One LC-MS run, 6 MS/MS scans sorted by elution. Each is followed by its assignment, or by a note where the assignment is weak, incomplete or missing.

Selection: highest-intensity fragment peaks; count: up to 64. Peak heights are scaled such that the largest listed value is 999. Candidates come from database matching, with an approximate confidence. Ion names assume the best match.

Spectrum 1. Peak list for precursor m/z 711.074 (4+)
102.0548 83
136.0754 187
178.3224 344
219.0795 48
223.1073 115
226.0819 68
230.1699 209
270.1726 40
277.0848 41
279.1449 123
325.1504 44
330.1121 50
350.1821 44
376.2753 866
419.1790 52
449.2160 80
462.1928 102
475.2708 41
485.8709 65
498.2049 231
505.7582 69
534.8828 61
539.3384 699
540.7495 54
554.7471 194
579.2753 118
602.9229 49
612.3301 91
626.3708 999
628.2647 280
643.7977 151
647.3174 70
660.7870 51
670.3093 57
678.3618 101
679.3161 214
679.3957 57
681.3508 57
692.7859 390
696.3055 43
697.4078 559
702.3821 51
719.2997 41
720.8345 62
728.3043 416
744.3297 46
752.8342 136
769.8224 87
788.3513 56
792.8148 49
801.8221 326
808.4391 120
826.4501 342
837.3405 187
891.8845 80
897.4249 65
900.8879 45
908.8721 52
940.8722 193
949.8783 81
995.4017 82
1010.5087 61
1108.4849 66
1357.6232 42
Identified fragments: 376.2753: y1 | 539.3384: y2 | 270.1726: y2^2 | 626.3708: y3 | 697.4078: y4 | 826.4501: y5 | 475.2708: b3 | 612.3301: b4 | 995.4017: b7 | 498.2049: b7^2 | 1108.4849: b8 | 554.7471: b8^2 | 679.3957: y4-H2O | 808.4391: y5-H2O | 681.3508: b5-H3PO4 | 897.4249: b7-H3PO4 | 449.2160: b7-H3PO4^2 | 1010.5087: b8-H3PO4 | 505.7582: b8-H3PO4^2 | 949.8783: b16-H2O^2 | 102.0548: Imm-E | 136.0754: Imm-Y | 230.1699: tag ion
Proposed peptides:
* [TMT6plex]-ASSHS[Phospho]TDLMEAMAMGSVEASYK[TMT6plex] (confidence 70%)
* [TMT6plex]-ASSHST[Phospho]DLMEAMAMGSVEASYK[TMT6plex] (confidence 20%)

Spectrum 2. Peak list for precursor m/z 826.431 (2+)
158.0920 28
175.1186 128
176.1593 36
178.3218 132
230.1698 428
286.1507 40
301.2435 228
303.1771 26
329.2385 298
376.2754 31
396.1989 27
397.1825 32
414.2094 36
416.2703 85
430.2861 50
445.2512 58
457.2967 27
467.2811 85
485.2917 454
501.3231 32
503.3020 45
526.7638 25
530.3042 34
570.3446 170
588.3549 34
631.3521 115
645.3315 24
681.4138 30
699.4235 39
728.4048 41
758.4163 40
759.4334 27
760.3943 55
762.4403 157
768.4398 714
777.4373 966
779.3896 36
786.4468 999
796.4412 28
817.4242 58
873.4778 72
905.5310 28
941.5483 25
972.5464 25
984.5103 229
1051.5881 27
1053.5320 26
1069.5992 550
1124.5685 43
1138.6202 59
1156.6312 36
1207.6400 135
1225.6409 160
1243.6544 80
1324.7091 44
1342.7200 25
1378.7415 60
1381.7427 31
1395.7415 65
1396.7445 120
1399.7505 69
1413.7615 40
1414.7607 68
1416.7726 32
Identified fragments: 175.1186: y1 | 303.1771: y2 | 530.3042: y4 | 631.3521: y5 | 760.3943: y6 | 873.4778: y7 | 972.5464: y8 | 1069.5992: y9 | 329.2385: b1 | 416.2703: b2 | 779.3896: b5 | 158.0920: y1-NH3 | 286.1507: y2-NH3 | 414.2094: y3-NH3 | 1051.5881: y9-H2O | 1138.6202: y10-H3PO4 | 485.2917: b3-H3PO4 | 681.4138: b5-H3PO4 | 301.2435: a1 | 817.4242: precursor-H2O^2 | 230.1698: tag ion
Proposed peptides:
* [TMT6plex]-VSS[Phospho]PVLETVQQR (confidence 99%)

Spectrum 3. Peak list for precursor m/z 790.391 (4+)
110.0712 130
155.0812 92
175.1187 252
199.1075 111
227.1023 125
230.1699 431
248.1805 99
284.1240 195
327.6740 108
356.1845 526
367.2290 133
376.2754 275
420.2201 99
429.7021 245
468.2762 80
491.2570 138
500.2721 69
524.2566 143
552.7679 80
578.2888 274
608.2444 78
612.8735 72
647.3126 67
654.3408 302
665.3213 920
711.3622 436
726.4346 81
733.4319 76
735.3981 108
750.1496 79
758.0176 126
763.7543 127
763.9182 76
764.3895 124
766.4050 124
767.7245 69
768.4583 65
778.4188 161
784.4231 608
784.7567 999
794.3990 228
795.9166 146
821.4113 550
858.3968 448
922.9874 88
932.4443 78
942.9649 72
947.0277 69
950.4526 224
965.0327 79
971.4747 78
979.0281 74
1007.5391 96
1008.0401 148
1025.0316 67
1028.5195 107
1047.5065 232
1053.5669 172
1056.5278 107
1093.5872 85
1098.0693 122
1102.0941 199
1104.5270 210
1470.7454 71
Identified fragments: 175.1187: y1 | 420.2201: y4 | 491.2570: y5 | 578.2888: y6 | 665.3213: y7 | 764.3895: y8 | 821.4113: y9 | 950.4526: y10 | 1047.5065: y11 | 524.2566: y11^2 | 1104.5270: y12 | 552.7679: y12^2 | 1470.7454: y16 | 767.7245: y23^3 | 367.2290: b1 | 468.2762: b2 | 654.3408: b4 | 327.6740: b4^2 | 711.3622: b5 | 356.1845: b5^2 | 858.3968: b6 | 429.7021: b6^2 | 942.9649: b15^2 | 971.4747: b16^2 | 1056.5278: b18^2 | 647.3126: y7-H2O | 932.4443: y10-H2O | 1053.5669: y22-H3PO4^2 | 1102.0941: y23-H3PO4^2 | 794.3990: b6-CH4SO | 795.9166: b13-H3PO4^2 | 979.0281: b17-H3PO4^2 | 1007.5391: b18-H3PO4^2 | 155.0812: int GP | 199.1075: int PT | 227.1023: int PE | 284.1240: int GPE | 110.0712: Imm-H | 230.1699: tag ion | 1008.0401: b18-H3PO4^2 isotope
Proposed peptides:
* [TMT6plex]-HTADGM[Oxidation]PPTVLRS[Phospho]PVGLGPEGVSSASSAR (confidence 85%)
* [TMT6plex]-HTADGM[Oxidation]PPT[Phospho]VLRSPVGLGPEGVSSASSAR (confidence 10%)

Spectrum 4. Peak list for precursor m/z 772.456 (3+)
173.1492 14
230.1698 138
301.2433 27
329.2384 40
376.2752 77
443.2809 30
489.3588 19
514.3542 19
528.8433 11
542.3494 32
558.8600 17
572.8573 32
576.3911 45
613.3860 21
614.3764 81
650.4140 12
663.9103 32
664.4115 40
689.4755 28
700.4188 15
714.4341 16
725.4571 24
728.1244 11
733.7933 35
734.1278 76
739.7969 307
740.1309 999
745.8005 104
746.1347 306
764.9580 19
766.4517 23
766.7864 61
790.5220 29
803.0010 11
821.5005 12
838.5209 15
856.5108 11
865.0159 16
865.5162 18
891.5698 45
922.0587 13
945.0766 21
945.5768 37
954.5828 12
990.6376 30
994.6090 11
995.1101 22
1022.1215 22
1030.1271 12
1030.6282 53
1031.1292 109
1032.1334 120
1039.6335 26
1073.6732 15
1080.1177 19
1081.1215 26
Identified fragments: 376.2752: y1 | 489.3588: y2 | 576.3911: y3 | 689.4755: y4 | 790.5220: y5 | 891.5698: y6 | 990.6376: y7 | 764.9580: y9^2 | 329.2384: b1 | 443.2809: b2 | 542.3494: b3 | 613.3860: b4 | 700.4188: b5 | 572.8573: b7^2 | 1073.6732: y8-H3PO4 | 803.0010: y11-H3PO4^2 | 838.5209: y12-H3PO4^2 | 945.0766: y14-H3PO4^2 | 614.3764: b8-H3PO4^2 | 663.9103: b9-H3PO4^2 | 714.4341: b10-H3PO4^2 | 821.5005: b12-H3PO4^2 | 865.0159: b13-H3PO4^2 | 301.2433: a1 | 514.3542: a3 | 739.7969: precursor-H3PO4^3 | 766.4517: precursor-H2O^3 | 766.7864: precursor-NH3^3 | 230.1698: tag ion | 664.4115: b9-H3PO4^2 isotope | 865.5162: b13-H3PO4^2 isotope | 945.5768: y14-H3PO4^2 isotope
Proposed peptides:
* [TMT6plex]-VNVASSK[TMT6plex]T[Phospho]VTTLSIK[TMT6plex] (confidence 85%)
* [TMT6plex]-VNVASS[Phospho]K[TMT6plex]TVTTLSIK[TMT6plex] (confidence 10%)

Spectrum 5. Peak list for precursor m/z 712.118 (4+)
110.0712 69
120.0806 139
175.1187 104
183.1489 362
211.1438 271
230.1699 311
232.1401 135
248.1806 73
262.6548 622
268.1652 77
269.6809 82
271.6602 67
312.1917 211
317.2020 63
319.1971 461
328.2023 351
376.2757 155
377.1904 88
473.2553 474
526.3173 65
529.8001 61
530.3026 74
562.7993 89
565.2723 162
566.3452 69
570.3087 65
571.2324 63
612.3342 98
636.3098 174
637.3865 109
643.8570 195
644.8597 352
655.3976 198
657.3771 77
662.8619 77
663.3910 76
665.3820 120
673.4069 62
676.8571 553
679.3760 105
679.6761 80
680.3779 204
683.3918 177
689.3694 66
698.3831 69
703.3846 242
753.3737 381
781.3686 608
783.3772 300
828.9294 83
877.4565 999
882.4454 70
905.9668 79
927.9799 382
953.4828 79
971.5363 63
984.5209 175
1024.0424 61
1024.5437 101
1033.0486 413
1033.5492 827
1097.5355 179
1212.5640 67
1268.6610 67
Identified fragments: 175.1187: y1 | 232.1401: y2 | 565.2723: y5 | 636.3098: y6 | 783.3772: y7 | 882.4454: y8 | 953.4828: y9 | 1097.5355: y11 | 1212.5640: y12 | 828.9294: y14^2 | 877.4565: y15^2 | 927.9799: y16^2 | 984.5209: y17^2 | 1033.0486: y18^2 | 317.2020: b1 | 571.2324: b3 | 781.3686: b5 | 1024.0424: y18-H2O^2 | 1024.5437: y18-NH3^2 | 473.2553: b3-H3PO4 | 570.3087: b4-H3PO4 | 683.3918: b5-H3PO4 | 753.3737: a5 | 312.1917: int PLT | 657.3771: int PSK[TMT6plex]D | 120.0806: Imm-F | 230.1699: tag ion | 1033.5492: y18^2 isotope
Proposed peptides:
* [TMT6plex]-SSS[Phospho]PIPLTPSK[TMT6plex]DGSAVFAGFEGR (confidence 65%)
* [TMT6plex]-SS[Phospho]SPIPLTPSK[TMT6plex]DGSAVFAGFEGR (confidence 35%)

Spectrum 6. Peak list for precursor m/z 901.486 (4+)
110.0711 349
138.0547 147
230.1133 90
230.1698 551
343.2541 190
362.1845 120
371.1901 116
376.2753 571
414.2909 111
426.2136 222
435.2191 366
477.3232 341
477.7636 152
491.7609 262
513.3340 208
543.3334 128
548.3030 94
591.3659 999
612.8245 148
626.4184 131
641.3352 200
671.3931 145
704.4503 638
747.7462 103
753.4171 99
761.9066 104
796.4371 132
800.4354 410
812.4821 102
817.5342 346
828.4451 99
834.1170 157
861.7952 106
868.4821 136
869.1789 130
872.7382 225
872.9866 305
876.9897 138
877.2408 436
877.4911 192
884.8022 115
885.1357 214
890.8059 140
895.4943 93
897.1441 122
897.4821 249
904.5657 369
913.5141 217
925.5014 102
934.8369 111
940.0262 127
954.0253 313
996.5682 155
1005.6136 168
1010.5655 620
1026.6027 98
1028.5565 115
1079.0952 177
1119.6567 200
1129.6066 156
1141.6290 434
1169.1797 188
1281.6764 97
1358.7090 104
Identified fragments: 376.2753: y1 | 477.3232: y2 | 591.3659: y3 | 704.4503: y4 | 817.5342: y5 | 904.5657: y6 | 1005.6136: y7 | 1119.6567: y8 | 897.4821: y21^3 | 343.2541: b1 | 414.2909: b2 | 543.3334: b3 | 671.3931: b4 | 800.4354: b5 | 913.5141: b6 | 1026.6027: b7 | 1141.6290: b8 | 1281.6764: b10-H3PO4 | 954.0253: b15-H3PO4^2 | 1010.5655: b16-H3PO4^2 | 1079.0952: b17-H3PO4^2 | 876.9897: precursor-H3PO4^4 | 230.1133: int TQ | 371.1901: int QEL | 110.0711: Imm-H | 230.1698: tag ion | 877.2408: precursor-H3PO4^4 isotope | 877.4911: precursor-H3PO4^4 2nd isotope
Proposed peptides:
* [TMT6plex]-IAEQELLDAS[Phospho]ERVQLLHTQNTSLINTK[TMT6plex] (confidence 99%)

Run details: In terms of species, the sample is from Mus musculus. Conditions of this sample: strain: C57BL/6J; material: quadriceps muscle; extract: TiO2 phosphopeptide enrichment (acetyl-lysine flow-through); sex: female; mixed groups: young, aged, aged + Corylin, pooled reference. Digestion enzyme: trypsin. Note that the instrument was Orbitrap Fusion Lumos.